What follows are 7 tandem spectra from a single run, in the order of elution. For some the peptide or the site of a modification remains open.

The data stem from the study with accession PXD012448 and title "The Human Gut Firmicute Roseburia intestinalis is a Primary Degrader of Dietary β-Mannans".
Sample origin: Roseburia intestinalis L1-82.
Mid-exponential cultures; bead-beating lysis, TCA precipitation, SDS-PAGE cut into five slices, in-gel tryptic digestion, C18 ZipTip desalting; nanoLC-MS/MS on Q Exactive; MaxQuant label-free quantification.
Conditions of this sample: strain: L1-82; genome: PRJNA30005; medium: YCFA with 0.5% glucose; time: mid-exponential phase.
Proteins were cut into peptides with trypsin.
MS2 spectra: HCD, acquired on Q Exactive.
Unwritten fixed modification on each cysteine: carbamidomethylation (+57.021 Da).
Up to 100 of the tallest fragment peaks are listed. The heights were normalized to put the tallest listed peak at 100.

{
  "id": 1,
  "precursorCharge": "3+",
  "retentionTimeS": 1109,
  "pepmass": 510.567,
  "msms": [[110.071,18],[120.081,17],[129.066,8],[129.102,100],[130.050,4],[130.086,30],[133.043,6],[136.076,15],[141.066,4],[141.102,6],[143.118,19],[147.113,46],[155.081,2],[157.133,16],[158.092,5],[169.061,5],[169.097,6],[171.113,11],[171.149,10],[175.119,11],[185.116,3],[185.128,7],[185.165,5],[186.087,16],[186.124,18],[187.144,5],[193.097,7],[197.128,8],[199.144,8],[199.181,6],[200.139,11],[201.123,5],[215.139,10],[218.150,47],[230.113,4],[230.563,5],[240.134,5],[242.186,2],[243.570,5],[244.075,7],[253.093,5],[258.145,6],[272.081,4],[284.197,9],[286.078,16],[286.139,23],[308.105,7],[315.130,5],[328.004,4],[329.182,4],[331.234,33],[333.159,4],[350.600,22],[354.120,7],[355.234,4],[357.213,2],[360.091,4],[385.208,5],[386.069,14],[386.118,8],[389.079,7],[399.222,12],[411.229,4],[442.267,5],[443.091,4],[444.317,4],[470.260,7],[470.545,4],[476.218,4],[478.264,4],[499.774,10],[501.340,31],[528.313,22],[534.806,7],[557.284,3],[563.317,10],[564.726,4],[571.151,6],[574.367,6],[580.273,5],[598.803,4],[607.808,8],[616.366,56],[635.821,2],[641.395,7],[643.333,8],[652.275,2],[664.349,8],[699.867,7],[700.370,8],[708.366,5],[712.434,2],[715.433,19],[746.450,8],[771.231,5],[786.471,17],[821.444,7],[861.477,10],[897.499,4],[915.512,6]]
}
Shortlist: none found

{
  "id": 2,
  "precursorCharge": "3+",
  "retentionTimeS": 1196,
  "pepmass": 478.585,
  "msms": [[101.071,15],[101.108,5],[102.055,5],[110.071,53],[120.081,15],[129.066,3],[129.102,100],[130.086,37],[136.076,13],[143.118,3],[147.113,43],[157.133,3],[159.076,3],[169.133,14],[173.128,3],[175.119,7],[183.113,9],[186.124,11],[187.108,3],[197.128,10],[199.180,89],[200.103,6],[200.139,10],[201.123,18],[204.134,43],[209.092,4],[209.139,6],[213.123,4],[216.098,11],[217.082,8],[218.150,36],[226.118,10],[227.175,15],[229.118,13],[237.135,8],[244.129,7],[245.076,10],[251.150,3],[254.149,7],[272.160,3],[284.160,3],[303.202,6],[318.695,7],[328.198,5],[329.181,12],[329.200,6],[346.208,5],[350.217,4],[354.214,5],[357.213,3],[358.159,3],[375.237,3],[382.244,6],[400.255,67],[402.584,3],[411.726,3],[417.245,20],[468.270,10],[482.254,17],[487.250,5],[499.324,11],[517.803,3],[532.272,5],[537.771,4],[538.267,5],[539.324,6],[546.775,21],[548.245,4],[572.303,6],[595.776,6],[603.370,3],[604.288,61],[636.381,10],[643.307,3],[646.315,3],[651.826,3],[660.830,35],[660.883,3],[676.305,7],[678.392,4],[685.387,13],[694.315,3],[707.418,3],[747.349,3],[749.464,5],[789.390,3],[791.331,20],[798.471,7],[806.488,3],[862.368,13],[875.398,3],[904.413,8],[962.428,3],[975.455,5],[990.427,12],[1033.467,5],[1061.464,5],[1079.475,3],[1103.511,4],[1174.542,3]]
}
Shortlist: unassigned
Several fragments fit a peptide of similar m/z: LDKTNIIHVPVGK (3+), giving 147.113 is y1, 204.134 is y2, 229.118 is b2, 303.202 is y3, 357.213 is b3, 400.255 is y4, 499.324 is y5, 572.303 is b5, 636.381 is y6, 685.387 is b6, 749.464 is y7, 798.471 is b7

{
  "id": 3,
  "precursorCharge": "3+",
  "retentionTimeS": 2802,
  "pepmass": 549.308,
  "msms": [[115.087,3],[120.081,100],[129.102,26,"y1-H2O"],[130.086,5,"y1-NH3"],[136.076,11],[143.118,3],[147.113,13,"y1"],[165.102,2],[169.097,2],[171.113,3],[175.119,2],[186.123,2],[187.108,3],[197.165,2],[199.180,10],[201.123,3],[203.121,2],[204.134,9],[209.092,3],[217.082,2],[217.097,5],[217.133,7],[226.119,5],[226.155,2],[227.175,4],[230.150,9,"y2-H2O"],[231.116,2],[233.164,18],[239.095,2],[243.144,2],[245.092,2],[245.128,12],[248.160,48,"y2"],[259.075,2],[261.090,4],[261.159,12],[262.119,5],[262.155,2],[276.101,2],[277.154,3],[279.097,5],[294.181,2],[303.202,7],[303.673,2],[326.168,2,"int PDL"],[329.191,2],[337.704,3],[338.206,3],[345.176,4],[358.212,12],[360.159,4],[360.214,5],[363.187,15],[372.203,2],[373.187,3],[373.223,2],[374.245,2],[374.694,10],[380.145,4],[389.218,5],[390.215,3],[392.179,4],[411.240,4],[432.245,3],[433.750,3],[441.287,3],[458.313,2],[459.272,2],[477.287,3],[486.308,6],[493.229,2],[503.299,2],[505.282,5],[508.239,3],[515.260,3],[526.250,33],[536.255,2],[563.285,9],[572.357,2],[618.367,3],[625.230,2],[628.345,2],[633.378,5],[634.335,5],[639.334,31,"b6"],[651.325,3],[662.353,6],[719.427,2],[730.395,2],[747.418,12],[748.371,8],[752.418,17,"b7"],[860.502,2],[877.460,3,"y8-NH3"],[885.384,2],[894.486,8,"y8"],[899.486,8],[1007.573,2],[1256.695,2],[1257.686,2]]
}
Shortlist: {"VPDLDVIISAHTHTK": "30%"}
Probably mixed in: FIQM(+15.99)FSDVVMEVGK (3+), giving 204.134 is y2, 261.159 is b2, 303.202 is y3, 389.218 is b3, 432.245 is y4, 536.255 is b4, 563.285 is y5, 662.353 is y6, 885.384 is b7

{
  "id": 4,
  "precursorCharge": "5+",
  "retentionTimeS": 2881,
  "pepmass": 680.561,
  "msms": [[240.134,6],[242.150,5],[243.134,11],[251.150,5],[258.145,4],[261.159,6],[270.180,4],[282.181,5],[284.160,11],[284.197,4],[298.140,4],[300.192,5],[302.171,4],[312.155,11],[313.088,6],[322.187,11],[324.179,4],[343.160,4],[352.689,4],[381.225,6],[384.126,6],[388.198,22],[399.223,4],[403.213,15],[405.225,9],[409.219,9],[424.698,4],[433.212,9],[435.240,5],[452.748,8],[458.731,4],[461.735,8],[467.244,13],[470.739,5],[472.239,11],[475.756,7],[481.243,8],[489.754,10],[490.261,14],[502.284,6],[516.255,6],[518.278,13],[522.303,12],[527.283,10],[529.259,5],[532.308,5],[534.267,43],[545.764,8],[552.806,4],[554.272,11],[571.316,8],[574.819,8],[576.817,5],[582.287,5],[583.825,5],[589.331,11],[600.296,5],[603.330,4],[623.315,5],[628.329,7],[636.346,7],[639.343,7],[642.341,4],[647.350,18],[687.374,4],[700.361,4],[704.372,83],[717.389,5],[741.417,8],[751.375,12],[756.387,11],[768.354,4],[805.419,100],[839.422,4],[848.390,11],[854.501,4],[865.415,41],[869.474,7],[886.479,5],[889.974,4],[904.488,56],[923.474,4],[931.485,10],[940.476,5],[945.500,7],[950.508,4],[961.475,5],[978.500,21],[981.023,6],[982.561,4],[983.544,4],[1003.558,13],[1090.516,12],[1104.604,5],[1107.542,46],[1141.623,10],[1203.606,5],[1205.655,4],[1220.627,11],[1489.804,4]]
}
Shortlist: unknown

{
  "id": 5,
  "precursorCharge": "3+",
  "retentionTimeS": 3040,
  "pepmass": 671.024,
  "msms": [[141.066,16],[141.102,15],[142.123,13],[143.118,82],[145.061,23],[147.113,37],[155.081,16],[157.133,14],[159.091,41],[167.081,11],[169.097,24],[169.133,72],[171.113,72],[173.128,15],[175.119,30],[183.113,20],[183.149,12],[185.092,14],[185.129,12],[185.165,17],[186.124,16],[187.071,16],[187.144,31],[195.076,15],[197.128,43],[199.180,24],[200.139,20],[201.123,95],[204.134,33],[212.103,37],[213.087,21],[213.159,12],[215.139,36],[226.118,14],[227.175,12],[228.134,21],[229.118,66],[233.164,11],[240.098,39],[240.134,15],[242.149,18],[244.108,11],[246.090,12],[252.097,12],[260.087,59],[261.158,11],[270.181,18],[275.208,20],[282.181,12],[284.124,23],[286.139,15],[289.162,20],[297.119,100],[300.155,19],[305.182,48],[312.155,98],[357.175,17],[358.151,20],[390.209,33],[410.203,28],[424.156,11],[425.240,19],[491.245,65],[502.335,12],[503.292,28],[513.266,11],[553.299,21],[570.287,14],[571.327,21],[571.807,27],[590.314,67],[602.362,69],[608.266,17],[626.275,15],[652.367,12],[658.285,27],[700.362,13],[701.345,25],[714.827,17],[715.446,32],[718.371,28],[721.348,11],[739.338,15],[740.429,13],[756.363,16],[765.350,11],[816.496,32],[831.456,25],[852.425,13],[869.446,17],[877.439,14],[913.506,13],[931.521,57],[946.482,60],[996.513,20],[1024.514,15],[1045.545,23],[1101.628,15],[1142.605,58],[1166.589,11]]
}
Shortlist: unassigned

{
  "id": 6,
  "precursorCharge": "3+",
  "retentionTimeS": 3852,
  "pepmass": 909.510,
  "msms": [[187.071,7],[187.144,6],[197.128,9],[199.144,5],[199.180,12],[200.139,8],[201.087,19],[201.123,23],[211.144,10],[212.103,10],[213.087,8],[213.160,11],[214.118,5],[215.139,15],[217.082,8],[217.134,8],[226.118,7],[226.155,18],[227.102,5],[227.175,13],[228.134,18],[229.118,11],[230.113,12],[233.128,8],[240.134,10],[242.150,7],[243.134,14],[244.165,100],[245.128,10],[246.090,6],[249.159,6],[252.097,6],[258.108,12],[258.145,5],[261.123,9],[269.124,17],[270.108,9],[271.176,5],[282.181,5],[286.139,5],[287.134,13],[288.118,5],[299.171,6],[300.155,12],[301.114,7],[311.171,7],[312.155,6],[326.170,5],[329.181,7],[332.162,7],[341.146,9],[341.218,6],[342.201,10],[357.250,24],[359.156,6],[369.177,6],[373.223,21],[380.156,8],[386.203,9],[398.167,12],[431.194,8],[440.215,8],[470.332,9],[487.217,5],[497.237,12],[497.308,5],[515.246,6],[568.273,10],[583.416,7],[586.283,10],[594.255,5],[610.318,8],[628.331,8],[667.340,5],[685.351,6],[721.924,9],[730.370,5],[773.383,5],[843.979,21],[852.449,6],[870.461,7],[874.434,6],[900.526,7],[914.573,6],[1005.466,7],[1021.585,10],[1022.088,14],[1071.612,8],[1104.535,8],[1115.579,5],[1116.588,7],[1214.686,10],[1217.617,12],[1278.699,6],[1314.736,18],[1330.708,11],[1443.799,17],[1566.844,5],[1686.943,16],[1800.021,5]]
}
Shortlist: unassigned

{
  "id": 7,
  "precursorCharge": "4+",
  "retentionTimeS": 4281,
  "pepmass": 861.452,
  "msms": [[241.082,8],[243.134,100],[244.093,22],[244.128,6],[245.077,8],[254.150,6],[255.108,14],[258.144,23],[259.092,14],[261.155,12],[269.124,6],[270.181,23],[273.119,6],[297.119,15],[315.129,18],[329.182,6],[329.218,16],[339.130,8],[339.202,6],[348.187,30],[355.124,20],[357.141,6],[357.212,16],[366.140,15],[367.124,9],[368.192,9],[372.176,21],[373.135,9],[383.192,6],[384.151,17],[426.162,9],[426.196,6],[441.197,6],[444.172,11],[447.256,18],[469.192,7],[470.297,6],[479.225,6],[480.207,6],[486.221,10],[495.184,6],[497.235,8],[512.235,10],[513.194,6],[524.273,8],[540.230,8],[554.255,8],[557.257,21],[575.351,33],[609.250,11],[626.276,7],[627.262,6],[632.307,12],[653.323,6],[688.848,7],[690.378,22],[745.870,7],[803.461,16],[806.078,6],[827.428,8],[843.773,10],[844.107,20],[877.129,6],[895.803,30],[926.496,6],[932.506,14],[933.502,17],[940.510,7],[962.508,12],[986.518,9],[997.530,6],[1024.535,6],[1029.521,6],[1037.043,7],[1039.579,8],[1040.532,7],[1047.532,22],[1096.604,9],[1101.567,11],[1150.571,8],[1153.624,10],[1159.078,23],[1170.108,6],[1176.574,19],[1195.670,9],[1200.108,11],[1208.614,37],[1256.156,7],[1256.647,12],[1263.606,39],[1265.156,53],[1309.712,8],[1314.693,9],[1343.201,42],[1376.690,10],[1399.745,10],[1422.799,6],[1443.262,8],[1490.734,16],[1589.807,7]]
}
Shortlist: not identified